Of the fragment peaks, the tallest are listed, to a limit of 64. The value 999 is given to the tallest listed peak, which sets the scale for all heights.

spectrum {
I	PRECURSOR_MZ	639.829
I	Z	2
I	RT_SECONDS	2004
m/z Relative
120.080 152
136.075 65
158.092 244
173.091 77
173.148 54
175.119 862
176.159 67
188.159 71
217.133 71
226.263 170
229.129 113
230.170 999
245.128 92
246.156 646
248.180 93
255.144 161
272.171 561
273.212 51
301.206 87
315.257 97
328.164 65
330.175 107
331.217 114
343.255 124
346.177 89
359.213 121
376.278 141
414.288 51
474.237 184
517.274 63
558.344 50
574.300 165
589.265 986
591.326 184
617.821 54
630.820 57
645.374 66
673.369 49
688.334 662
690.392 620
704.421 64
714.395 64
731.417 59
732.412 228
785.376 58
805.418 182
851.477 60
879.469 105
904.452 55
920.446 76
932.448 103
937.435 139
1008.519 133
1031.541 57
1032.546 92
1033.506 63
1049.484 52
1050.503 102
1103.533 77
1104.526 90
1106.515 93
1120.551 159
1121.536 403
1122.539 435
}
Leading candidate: [+229.1629]-EDDVPFTAR
Reliability: 99%
Bond coverage: 8 of 8
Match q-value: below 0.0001
Source protein: GATOR1 complex protein NPRL3 (NPRL3, Q12980)
Protein's organism: Homo sapiens
Neutral mass: 1277.643 Da
Order not fixed by the main ion series: none
Matched peaks: tag ion 230.170, b3 589.265, y1 175.119, b4 688.334, y2 246.156, y6 690.392, y1-NH3 158.092, b2 474.237, y5 591.326, y7 805.418, y5-NH3 574.300, imm(F) 120.080, b1 359.213, a1 331.217, y2-NH3 229.129, y3-NH3 330.175, b6 932.448, int. PF 245.128, b8 1104.526, int. PFT 346.177, int. TA 173.091, y8 920.446, int. PF-CO 217.133, int. PFT-H2O 328.164, b7 1033.506, b5 785.376, p-H2O 2+ 630.820, y6-NH3 673.369

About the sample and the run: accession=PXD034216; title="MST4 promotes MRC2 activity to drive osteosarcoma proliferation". The analysed material came from Homo sapiens. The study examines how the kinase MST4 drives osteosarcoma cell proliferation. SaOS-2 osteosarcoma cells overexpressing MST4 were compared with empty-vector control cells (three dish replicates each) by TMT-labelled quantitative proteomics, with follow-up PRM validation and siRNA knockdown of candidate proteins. Recorded for this sample: strain: SaOS-2; material: osteosarcoma cells; tmt mix: MST4 overexpression and empty vector control, three replicates each. The proteins had been digested by trypsin. Precursors were fragmented using HCD; instrument: Orbitrap Fusion.